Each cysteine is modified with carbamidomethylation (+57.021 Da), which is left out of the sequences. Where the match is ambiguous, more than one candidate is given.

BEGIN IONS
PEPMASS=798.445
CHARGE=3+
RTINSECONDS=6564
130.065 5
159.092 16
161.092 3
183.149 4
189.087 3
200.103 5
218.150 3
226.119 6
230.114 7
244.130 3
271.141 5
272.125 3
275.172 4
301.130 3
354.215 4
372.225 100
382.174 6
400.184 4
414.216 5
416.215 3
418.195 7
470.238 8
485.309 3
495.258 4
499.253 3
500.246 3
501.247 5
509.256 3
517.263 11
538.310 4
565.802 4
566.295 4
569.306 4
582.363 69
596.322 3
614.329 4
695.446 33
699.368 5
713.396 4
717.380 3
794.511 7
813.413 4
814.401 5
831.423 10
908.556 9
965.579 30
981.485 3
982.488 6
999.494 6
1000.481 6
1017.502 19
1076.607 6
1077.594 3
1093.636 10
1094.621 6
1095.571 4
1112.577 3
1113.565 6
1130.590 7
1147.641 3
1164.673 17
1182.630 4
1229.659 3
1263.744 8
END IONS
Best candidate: TSTQVSLNWLVAQGNVIPIPGAK (prob. 0.99)
Modifications: none | Elemental formula: C108H177N29O32 | Source protein: NADP-dependent oxidoreductase domain-containing protein (KIW84_055380, A0A9D4X078) | Species: Pisum sativum | Stretches of unproven order: T1-S2, T3-Q4, S6-L7, A22-K23
Ion assignments: 218.150: y2, 275.172: y3, 372.225: y4, 485.309: y5, 582.363: y6, 695.446: y7, 794.511: y8, 908.556: y9, 965.579: y10, 1093.636: y11, 1164.673: y12, 1263.744: y13, 189.087: b2, 418.195: b4, 517.263: b5, 717.380: b7, 831.423: b8, 1017.502: b9, 1130.590: b10, 1229.659: b11, 354.215: y4-H2O, 1076.607: y11-NH3, 1147.641: y12-NH3, 1094.621: y21-NH3²⁺, 272.125: b3-H2O, 400.184: b4-H2O, 499.253: b5-H2O, 699.368: b7-H2O, 813.413: b8-H2O, 814.401: b8-NH3, 999.494: b9-H2O, 1000.481: b9-NH3, 1112.577: b10-H2O, 1113.565: b10-NH3, 161.092: a2, 200.103: AQ internal, 226.119: PGA internal, 230.114: TQ internal, 271.141: GNV internal, 301.130: NW internal, 414.216: LNW internal, 416.215: STQV internal, 501.247: SLNW internal, 159.092: W immonium

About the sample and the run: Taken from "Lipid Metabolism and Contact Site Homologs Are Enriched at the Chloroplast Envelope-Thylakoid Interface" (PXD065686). In terms of species, the sample is from Lathyrus oleraceus. Sample conditions: material: chloroplast membrane fraction; extract: sucrose gradient membrane fraction, in-gel tryptic digest. Protease: trypsin. Instrument = Orbitrap Eclipse.